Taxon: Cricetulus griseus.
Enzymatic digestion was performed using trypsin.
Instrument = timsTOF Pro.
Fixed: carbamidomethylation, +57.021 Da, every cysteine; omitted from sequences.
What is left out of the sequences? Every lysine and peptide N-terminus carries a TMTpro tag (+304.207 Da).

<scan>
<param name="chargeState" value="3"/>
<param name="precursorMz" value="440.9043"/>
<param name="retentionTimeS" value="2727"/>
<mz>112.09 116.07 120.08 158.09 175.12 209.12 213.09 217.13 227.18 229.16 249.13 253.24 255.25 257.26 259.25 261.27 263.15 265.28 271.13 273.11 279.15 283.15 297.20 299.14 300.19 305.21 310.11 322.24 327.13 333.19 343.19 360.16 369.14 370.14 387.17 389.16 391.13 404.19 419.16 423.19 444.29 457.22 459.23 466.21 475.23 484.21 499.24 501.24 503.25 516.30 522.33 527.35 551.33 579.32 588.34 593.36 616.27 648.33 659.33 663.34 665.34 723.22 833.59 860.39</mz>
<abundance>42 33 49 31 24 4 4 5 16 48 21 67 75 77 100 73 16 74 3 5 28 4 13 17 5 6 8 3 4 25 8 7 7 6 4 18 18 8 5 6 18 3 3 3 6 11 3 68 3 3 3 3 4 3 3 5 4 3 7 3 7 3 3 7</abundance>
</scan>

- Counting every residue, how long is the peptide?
  Its length is 8 residues.

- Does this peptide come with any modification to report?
  The answer is no.

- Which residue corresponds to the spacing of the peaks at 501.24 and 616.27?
  They sit 115.03 apart, and that matches aspartate (D) (residue mass 115.03).

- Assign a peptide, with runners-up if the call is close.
  RPFDPNDR (99%)

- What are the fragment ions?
  y1+ (175.12); y3+ (404.19); y4+ (501.24); y5+ (616.27); y7+ (860.39); y3-NH3+ (387.17); y4-NH3+ (484.21); intact tag (305.21)